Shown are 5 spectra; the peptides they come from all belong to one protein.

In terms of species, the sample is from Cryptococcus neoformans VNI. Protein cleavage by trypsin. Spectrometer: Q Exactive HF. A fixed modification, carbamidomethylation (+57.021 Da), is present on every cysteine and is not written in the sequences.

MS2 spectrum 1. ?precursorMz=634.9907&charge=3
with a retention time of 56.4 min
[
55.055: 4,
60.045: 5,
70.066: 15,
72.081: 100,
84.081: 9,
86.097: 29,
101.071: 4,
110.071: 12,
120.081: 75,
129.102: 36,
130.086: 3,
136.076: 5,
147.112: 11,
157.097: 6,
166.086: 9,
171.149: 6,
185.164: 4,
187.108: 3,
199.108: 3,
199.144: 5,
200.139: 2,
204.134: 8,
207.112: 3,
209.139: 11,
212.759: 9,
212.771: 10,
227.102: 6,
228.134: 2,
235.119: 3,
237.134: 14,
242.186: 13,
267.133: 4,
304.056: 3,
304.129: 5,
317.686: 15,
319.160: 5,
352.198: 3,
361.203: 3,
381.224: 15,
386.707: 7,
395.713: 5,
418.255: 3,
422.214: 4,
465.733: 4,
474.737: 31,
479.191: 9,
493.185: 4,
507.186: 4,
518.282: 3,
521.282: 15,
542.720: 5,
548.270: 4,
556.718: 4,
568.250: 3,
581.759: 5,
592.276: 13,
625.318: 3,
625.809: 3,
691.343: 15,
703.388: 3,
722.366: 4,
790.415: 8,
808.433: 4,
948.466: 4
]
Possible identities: {"HVGQVISSFPEGFHPHK": "99%"}
Peak labels: imm. V (72.081), imm. F (120.081), y1-H2O+ (129.102), y8++ (474.737), imm. L/I (86.097), imm. P (70.066), b5+ (521.282), b6++ (317.686), y3+ (381.224), b2+ (237.134), imm. H (110.071), a2+ (209.139), y1+ (147.112), imm. K-NH3 (84.081), b8-H2O+ (790.415), int(PE) (227.102), int(VG) (157.097), b8-H2O++ (395.713), imm. S (60.045), b8+ (808.433), y9++ (548.270), y8+ (948.466), y6+ (722.366), b4+ (422.214), y8-H2O++ (465.733), imm. Q (101.071), int(PEGFH) (568.250), b7-H2O++ (352.198), int(HP) (235.119), y1-NH3+ (130.086), b7-H2O+ (703.388), int(PE-CO) (199.108), y4+ (518.282), b7++ (361.203), int(QV) (228.134), int(QV-CO) (200.139)

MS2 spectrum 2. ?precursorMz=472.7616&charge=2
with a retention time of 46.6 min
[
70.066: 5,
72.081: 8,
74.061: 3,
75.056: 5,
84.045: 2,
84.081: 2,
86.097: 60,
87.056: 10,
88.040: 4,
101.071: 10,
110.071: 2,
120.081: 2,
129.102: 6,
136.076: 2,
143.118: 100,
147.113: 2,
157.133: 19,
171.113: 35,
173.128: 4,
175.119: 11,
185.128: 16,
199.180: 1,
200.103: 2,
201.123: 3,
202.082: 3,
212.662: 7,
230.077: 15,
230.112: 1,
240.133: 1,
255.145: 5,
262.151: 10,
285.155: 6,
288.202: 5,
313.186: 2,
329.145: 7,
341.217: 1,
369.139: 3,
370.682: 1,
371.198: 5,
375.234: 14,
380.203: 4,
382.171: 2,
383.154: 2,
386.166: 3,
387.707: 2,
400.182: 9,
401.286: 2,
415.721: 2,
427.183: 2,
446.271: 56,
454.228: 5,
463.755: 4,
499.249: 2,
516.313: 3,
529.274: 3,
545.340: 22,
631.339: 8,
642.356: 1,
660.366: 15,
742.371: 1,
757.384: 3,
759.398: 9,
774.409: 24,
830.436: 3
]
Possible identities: {"GINDVALSR": "99%"}
Peak labels: a2+ (143.118), imm. L/I (86.097), y4+ (446.271), b2+ (171.113), y7+ (774.409), y5+ (545.340), int(AL-CO) (157.133), int(AL) (185.128), y6+ (660.366), int(ND) (230.077), y3+ (375.234), y1+ (175.119), imm. N (87.056), y2+ (262.151), b4+ (400.182), imm. V (72.081), int(NDV) (329.145), b3+ (285.155), precursor-H2O++ (463.755), imm. D (88.040), int(LS-CO) (173.128), int(ND-CO) (202.082), y7-NH3+ (757.384), int(LS) (201.123), b4-NH3+ (383.154), y7++ (387.707), b5+ (499.249), b4-H2O+ (382.171), y6-H2O+ (642.356)

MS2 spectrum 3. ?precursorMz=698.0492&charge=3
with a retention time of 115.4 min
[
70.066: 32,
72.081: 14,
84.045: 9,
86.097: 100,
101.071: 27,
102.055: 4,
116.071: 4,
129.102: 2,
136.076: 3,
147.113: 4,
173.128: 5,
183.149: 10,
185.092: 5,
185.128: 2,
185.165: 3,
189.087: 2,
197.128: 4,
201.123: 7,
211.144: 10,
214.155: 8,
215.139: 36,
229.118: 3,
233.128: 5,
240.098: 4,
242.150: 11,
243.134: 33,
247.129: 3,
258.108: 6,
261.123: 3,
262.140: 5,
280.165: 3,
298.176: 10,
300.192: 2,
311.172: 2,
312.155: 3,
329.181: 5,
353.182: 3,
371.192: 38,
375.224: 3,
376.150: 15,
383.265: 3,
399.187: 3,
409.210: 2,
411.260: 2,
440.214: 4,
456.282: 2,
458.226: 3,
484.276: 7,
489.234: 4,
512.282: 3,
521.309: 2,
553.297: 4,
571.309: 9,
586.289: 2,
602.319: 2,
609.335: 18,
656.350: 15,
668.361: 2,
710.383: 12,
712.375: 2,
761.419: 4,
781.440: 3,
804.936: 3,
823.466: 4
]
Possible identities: {"LEQLSPLPYDLLTPHLDK": "99%"}
Peak labels: imm. L/I (86.097), b3+ (371.192), a2+ (215.139), b2+ (243.134), imm. P (70.066), imm. Q (101.071), y5+ (609.335), y11++ (656.350), int(PYD) (376.150), y6+ (710.383), int(QL) (242.150), int(PL) (211.144), int(PL-CO) (183.149), int(LSP) (298.176), imm. E-H2O (84.045), b5+ (571.309), int(QL-CO) (214.155), b4+ (484.276), int(LS) (201.123), int(EQ) (258.108), int(QLS) (329.181), int(LS-CO) (173.128), int(SP) (185.092), y2+ (262.140), int(PY-CO) (233.128), y13++ (761.419), int(EQ-H2O) (240.098), y1+ (147.113), imm. E (102.055), y7+ (823.466), b5-H2O+ (553.297), int(LPYD) (489.234), b7+ (781.440), int(LSP-H2O) (280.165), imm. Y (136.076), b3-H2O+ (353.182), y4+ (512.282), int(DL) (229.118), y14++ (804.936), y3+ (375.224), int(PY) (261.123), int(EQLS) (458.226), a4+ (456.282), int(LSPL) (411.260), int(PLPYD) (586.289), b6+ (668.361), int(PYDLL) (602.319), y1-H2O+ (129.102), int(QLS-H2O) (311.172)

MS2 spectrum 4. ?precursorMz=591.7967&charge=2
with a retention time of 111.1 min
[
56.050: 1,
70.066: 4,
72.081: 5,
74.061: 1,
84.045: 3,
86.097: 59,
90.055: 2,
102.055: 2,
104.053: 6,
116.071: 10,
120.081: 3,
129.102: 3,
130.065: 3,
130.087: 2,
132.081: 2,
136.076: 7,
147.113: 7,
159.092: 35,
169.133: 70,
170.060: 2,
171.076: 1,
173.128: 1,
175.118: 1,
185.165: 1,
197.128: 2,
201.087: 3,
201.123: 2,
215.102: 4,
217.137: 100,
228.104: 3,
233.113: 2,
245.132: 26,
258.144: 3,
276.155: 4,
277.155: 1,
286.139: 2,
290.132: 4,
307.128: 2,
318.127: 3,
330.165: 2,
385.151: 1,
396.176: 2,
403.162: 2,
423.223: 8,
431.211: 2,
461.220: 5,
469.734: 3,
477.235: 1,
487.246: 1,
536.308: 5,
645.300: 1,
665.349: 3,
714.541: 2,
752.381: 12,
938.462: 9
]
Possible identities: {"LMWSELFEK": "99%"}
Peak labels: a2+ (217.137), imm. L/I (86.097), imm. W (159.092), b2+ (245.132), y6+ (752.381), y7+ (938.462), y3+ (423.223), y1+ (147.113), imm. M (104.053), y4+ (536.308), y7-NH3++ (461.220), y2+ (276.155), int(MW-CO) (290.132), y2-H2O+ (258.144), int(MW) (318.127), y5+ (665.349), y1-H2O+ (129.102), imm. E-H2O (84.045), y7++ (469.734), imm. F (120.081), imm. E (102.055), b3+ (431.211), y1-NH3+ (130.087), int(WSE) (403.162), int(SEL) (330.165), int(WSE-H2O) (385.151), int(SELF) (477.235)

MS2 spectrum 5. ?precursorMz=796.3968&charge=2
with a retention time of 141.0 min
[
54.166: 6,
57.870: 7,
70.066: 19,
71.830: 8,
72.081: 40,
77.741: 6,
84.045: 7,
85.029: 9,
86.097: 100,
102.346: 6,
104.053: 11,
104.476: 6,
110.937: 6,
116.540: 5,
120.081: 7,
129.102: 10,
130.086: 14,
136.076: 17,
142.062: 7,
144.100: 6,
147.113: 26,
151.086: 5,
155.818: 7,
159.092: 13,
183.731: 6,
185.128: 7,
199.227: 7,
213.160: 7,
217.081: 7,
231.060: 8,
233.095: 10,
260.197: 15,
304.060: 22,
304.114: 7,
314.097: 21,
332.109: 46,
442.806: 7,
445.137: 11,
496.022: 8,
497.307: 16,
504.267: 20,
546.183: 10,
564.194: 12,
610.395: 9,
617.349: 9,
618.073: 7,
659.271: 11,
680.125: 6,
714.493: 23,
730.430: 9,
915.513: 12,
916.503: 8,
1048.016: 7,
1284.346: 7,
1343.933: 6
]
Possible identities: {"DDTMTLGQIIDELK": "99%"}
Peak labels: imm. L/I (86.097), b3+ (332.109), y1+ (147.113), b3-H2O+ (314.097), y4+ (504.267), y2+ (260.197), y1-NH3+ (130.086), y8+ (915.513), b5+ (564.194), b4-H2O+ (445.137), imm. M (104.053), b6-H2O+ (659.271), y1-H2O+ (129.102), b5-H2O+ (546.183), int(TM) (233.095), y5+ (617.349), y6+ (730.430), b2+ (231.060), a3+ (304.114), imm. E-H2O (84.045), int(DT) (217.081)

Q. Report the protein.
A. 2-oxoglutarate dehydrogenase, mitochondrial (CNAG_03674, J9VKN8).

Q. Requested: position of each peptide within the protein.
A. DDTMTLGQIIDELK (197-210), LMWSELFEK (257-265), HVGQVISSFPEGFHPHK (615-631), GINDVALSR (916-924), LEQLSPLPYDLLTPHLDK (925-942).

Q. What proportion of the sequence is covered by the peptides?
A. That is 67 of 1020 residues, so 7%.